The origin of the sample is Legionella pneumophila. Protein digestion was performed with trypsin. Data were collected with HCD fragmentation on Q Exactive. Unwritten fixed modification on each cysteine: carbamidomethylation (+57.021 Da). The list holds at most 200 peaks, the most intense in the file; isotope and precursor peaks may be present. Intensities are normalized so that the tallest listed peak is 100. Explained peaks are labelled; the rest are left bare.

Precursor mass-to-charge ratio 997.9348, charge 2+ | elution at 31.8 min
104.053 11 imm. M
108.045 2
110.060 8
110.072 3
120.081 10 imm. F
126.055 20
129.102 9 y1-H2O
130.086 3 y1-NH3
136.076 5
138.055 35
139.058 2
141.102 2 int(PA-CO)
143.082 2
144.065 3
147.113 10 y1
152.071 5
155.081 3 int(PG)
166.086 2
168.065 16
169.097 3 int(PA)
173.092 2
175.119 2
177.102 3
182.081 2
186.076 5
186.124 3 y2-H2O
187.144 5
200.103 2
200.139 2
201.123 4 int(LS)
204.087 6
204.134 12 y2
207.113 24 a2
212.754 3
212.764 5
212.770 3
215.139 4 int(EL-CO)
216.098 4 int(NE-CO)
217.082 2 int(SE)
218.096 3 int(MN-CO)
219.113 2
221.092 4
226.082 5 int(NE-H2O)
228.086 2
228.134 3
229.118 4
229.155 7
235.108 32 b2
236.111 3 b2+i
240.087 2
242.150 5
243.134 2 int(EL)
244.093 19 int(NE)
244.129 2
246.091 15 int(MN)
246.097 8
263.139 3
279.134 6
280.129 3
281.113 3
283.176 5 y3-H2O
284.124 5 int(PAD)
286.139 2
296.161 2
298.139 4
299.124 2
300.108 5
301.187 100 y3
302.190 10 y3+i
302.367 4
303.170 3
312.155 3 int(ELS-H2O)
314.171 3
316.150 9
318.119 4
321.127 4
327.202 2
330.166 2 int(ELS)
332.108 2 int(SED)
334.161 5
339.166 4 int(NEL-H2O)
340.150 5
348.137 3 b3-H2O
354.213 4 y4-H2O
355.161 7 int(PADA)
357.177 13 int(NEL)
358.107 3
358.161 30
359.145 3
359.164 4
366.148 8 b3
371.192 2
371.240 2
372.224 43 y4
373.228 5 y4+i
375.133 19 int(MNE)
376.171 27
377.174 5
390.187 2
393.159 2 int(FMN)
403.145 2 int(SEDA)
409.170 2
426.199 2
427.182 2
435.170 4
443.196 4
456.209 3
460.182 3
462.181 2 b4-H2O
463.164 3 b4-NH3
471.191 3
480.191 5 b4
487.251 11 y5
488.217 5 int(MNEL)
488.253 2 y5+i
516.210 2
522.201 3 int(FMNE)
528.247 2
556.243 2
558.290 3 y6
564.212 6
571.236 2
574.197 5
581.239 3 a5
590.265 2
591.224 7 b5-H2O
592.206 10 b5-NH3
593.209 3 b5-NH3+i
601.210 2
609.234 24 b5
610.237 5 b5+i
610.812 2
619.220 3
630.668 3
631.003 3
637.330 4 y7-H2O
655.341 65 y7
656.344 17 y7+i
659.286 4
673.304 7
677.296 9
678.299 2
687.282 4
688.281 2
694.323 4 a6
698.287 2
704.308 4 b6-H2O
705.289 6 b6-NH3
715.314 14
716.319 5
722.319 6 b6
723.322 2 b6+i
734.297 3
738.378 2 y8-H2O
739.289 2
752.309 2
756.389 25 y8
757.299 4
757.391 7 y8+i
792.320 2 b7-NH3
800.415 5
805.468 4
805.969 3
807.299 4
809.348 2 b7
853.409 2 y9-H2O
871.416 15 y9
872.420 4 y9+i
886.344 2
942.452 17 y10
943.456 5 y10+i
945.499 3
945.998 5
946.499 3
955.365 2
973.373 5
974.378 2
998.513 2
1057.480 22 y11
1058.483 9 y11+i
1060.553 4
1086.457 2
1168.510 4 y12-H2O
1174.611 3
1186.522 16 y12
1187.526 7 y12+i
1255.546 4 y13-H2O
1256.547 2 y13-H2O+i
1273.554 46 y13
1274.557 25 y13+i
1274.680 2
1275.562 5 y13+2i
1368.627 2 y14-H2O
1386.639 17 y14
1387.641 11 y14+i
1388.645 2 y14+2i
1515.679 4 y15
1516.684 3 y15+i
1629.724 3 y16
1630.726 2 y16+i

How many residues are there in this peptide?
The peptide is 19 residues long.

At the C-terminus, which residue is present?
K, lysine.

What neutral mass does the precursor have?
In daltons, 1993.855, from (m/z − 1.00728) × 2.

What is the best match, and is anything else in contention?
SFMNELSEDADTPADAPGK (near certain, 99%)

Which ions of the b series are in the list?
b2, b3, b4, b5, b6 and b7.

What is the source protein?
DUF3298/DUF4163 domain-containing protein (C3928_04285, A0A2S6F1G7), residues 68 to 86; the same sequence is also encoded elsewhere (other genes: 3).

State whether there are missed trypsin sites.
Missed sites: 0.

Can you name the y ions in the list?
y1, y2, y3, y4, y5, y6, y7, y8, y9, y10, y11, y12, y13, y14, y15 and y16.